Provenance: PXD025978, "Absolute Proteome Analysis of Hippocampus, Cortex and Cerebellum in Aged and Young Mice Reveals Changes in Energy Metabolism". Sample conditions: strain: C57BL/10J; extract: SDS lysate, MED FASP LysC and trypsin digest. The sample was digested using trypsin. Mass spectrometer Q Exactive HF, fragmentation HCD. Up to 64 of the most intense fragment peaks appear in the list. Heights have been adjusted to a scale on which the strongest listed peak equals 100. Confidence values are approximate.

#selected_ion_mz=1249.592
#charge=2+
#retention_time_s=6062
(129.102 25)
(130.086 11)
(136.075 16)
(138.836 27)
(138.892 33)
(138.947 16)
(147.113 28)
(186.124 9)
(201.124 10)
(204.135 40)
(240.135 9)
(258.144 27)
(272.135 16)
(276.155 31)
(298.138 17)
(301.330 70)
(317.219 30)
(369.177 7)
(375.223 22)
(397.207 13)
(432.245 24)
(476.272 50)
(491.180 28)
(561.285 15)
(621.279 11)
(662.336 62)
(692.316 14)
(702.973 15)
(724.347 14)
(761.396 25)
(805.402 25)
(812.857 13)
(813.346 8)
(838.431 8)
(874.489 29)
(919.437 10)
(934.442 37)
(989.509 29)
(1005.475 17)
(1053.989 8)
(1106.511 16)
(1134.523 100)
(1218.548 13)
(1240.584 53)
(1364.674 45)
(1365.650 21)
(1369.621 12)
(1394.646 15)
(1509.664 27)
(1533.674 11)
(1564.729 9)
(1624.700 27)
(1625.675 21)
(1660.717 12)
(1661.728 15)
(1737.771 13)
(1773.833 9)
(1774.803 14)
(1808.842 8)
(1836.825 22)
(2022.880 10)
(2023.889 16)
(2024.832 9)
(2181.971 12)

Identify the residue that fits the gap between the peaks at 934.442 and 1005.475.
The gap comes to 71.033. The residue that fits is alanine (A), residue mass 71.037.

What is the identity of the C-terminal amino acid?
K, that is, lysine.

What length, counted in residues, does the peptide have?
Residue count: 22.

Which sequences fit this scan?
RDFMAALEAEPYDDIVGETVEK, probability 99%

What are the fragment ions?
129.10 = y1-H2O | 130.09 = y1-NH3 | 136.08 = Y immonium | 147.11 = y1 | 201.12 = TV internal | 258.14 = y2-H2O | 272.14 = b2 | 276.16 = y2 | 298.14 = AEP internal | 375.22 = y3 | 476.27 = y4 | 491.18 = PYDD internal | 621.28 = b5 | 662.34 = y6 | 692.32 = b6 | 761.40 = y7 | 805.40 = b7 | 812.86 = b14^2 | 874.49 = y8 | 934.44 = b8 | 989.51 = y9 | 1005.48 = b9 | 1134.52 = b10 | 1240.58 = precursor-H2O^2 | 1364.67 = y12 | 1394.65 = b12 | 1509.66 = b13 | 1564.73 = y14 | 1624.70 = b14 | 1737.77 = b15 | 1808.84 = a16 | 1836.83 = b16 | 2022.88 = b18 | 2023.89 = b18 iso1